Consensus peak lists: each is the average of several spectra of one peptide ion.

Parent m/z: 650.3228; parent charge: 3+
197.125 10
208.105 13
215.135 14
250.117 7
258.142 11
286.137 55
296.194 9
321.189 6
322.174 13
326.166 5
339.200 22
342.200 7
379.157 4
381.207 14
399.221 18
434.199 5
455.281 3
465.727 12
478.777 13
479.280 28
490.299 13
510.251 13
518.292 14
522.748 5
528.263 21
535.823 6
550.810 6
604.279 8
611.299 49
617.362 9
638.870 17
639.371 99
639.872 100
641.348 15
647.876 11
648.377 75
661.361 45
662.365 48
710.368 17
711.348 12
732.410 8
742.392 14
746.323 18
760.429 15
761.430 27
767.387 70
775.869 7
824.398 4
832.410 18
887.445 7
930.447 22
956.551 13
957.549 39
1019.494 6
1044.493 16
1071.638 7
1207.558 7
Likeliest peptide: DAVLELTYNYGVTEYAK
Probability: 99%
Modified residues: none
Elemental formula: C89H133N19O30
Calculated monoisotopic mass: 1947.9466 Da
Intensity explained: 38%
Backbone bonds with an ion: 12 of 16
Residues whose order the peaks leave open: D1-V3, Y15-K17
Matched peaks:
197.125 10 unassigned
208.105 13 unassigned
215.135 14 unassigned
250.117 7 unassigned
258.142 11 a_3
286.137 55 b_3
296.194 9 unassigned
321.189 6 unassigned
322.174 13 unassigned
326.166 5 unassigned
339.200 22 unassigned
342.200 7 int. VLE
379.157 4 int. TYN
381.207 14 y_3
399.221 18 b_4
434.199 5 int. NYGV
455.281 3 int. VLEL
465.727 12 y_8(2+)
478.777 13 unassigned
479.280 28 unassigned
490.299 13 unassigned
510.251 13 y_4
518.292 14 unassigned
522.748 5 y_9(2+)
528.263 21 b_5
535.823 6 unassigned
550.810 6 unassigned
604.279 8 y_10(2+)
611.299 49 y_5
617.362 9 unassigned
638.870 17 unassigned
639.371 99 unassigned
639.872 100 unassigned
641.348 15 b_6
647.876 11 unassigned
648.377 75 unassigned
661.361 45 unassigned
662.365 48 unassigned
710.368 17 y_6
711.348 12 y_12(2+)
732.410 8 unassigned
742.392 14 b_7
746.323 18 unassigned
760.429 15 unassigned
761.430 27 unassigned
767.387 70 y_7
775.869 7 y_13(2+)
824.398 4 unassigned
832.410 18 y_14(2+)
887.445 7 b_8-H2O
930.447 22 y_8
956.551 13 unassigned
957.549 39 unassigned
1019.494 6 b_9
1044.493 16 y_9
1071.638 7 unassigned
1207.558 7 y_10

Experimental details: The sample derives from Zea mays. Peptide fragmentation: CID.